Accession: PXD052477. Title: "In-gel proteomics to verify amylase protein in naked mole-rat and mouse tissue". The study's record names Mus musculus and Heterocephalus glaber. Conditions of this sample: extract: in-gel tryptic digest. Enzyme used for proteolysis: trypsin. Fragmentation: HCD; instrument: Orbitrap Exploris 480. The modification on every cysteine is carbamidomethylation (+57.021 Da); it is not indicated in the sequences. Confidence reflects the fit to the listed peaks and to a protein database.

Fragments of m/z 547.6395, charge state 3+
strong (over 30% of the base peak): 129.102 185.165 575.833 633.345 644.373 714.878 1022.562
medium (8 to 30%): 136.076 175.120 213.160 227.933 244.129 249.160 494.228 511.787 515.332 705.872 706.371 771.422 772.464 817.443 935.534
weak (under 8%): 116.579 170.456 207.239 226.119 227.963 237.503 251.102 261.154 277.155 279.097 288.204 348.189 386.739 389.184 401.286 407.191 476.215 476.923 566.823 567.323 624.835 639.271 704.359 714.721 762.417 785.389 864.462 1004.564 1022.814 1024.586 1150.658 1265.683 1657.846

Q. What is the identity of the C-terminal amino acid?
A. It is arginine (R).

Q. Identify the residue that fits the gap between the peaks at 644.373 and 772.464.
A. The residue mass of lysine (K) is 128.095, which matches the gap of 128.091.

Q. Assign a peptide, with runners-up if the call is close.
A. VIYDKSYKENILR (confident)

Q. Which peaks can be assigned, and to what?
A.
m/z 136.076: immonium Y
m/z 175.120: y1
m/z 185.165: a2
m/z 213.160: b2
m/z 244.129: internal-DK
m/z 249.160: internal-IY-CO
m/z 251.102: internal-SY
m/z 277.155: internal-IY
m/z 279.097: internal-YD
m/z 288.204: y2
m/z 386.739: y6++
m/z 401.286: y3
m/z 407.191: internal-YDK
m/z 476.923: y11+++
m/z 494.228: internal-YDKS
m/z 511.787: y8++
m/z 515.332: y4
m/z 566.823: y9-H2O++
m/z 567.323: y9-NH3++
m/z 575.833: y9++
m/z 624.835: y10-NH3++
m/z 633.345: y10++
m/z 644.373: y5
m/z 705.872: y11-H2O++
m/z 706.371: b6
m/z 714.878: y11++
m/z 762.417: y12-H2O++
m/z 771.422: y12++
m/z 772.464: y6
m/z 935.534: y7
m/z 1004.564: y8-H2O
m/z 1022.562: y8
m/z 1150.658: y9
m/z 1265.683: y10